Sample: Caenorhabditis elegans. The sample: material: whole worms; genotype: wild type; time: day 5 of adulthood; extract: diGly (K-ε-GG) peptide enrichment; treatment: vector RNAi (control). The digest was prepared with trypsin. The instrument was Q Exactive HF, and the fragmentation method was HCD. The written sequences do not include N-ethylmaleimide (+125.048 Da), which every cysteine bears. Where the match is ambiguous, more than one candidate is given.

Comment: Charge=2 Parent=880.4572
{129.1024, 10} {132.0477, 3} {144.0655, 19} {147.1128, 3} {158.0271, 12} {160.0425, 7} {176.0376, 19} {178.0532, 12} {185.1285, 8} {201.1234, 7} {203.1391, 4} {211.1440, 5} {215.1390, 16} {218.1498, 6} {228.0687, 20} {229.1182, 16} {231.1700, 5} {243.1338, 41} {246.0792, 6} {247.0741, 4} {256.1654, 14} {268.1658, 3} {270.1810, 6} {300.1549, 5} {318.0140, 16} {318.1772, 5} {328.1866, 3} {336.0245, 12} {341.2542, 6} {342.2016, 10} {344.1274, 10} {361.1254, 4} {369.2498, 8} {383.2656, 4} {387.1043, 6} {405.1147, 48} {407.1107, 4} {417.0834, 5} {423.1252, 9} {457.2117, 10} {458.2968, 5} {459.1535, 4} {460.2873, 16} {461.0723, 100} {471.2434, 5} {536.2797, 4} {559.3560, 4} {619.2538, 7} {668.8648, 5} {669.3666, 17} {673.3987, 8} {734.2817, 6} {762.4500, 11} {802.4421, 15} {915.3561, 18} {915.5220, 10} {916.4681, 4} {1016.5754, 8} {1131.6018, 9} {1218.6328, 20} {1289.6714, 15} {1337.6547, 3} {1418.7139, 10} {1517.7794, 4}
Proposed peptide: LEVEASDTIENVK[GG]AK
Estimated confidence: 99%
Modifications: a diglycine remnant of ubiquitin on K13
Chemical formula: C74H126N20O29
Intensity explained: 31%
Backbone bonds with an ion: 13 of 14
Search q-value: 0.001
Neutral mass: 1758.900 Da
Termini: one end was not made by the enzyme
Order not shown by the fragments: L1-E2
Interpreted peaks:
{129.1024, 10}[y1-H2O+] {132.0477, 3}[?] {144.0655, 19}[?] {147.1128, 3}[y1+] {158.0271, 12}[?] {160.0425, 7}[?] {176.0376, 19}[?] {178.0532, 12}[?] {185.1285, 8}[?] {201.1234, 7}[y2-NH3+] {203.1391, 4}[?] {211.1440, 5}[?] {215.1390, 16}[a2+] {218.1498, 6}[y2+] {228.0687, 20}[?] {229.1182, 16}[?] {231.1700, 5}[?] {243.1338, 41}[b2+] {246.0792, 6}[?] {247.0741, 4}[?] {256.1654, 14}[?] {268.1658, 3}[?] {270.1810, 6}[?] {300.1549, 5}[VEA internal] {318.0140, 16}[?] {318.1772, 5}[?] {328.1866, 3}[?] {336.0245, 12}[?] {341.2542, 6}[?] {342.2016, 10}[b3+] {344.1274, 10}[?] {361.1254, 4}[?] {369.2498, 8}[?] {383.2656, 4}[?] {387.1043, 6}[?] {405.1147, 48}[?] {407.1107, 4}[?] {417.0834, 5}[?] {423.1252, 9}[?] {457.2117, 10}[?] {458.2968, 5}[?] {459.1535, 4}[?] {460.2873, 16}[y3+] {461.0723, 100}[?] {471.2434, 5}[b4+] {536.2797, 4}[?] {559.3560, 4}[y4+] {619.2538, 7}[?] {668.8648, 5}[?] {669.3666, 17}[?] {673.3987, 8}[y5+] {734.2817, 6}[?] {762.4500, 11}[?] {802.4421, 15}[y6+] {915.3561, 18}[?] {915.5220, 10}[y7+] {916.4681, 4}[?] {1016.5754, 8}[y8+] {1131.6018, 9}[y9+] {1218.6328, 20}[y10+] {1289.6714, 15}[y11+] {1337.6547, 3}[?] {1418.7139, 10}[y12+] {1517.7794, 4}[y13+]